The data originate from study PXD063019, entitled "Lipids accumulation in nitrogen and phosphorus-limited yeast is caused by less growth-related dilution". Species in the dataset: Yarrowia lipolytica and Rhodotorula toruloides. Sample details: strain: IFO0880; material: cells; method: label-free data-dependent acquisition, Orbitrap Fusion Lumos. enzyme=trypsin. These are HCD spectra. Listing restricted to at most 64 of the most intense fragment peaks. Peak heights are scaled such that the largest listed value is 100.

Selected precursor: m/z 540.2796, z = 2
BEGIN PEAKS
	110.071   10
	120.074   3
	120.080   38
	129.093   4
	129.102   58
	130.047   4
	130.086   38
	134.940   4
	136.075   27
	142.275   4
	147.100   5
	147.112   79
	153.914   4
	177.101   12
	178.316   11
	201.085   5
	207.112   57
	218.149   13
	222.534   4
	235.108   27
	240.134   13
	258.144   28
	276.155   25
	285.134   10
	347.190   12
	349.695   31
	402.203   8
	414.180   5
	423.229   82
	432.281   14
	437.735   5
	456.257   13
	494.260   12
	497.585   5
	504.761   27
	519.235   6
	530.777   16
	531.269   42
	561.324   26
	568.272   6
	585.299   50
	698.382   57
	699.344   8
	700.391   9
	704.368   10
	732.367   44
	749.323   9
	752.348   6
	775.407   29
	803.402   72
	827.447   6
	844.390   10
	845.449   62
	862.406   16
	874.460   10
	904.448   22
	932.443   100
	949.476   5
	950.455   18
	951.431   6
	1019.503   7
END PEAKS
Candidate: AYFHETLAK
Probability correct: 0.99
Mods: none
Molecular formula: C51H74N12O14
Monoisotopic mass: 1078.5447 Da
Precursor error: -0.1 ppm
Bond coverage: 8 of 8
Termini: one end was not made by the enzyme
Peak assignments: y1 (147.112); y2 (218.149); y4 (432.281); y5 (561.324); y6 (698.382); y6²⁺ (349.695); y7 (845.449); y7²⁺ (423.229); y8²⁺ (504.761); b2 (235.108); b4 (519.235); b6 (749.323); b7 (862.406); y1-H2O (129.102); y1-NH3 (130.086); y7-H2O (827.447); b7-H2O (844.390); a2 (207.112); p-H2O²⁺ (531.269); internal FH (285.134); imm. H (110.071); imm. F (120.080); imm. Y (136.075)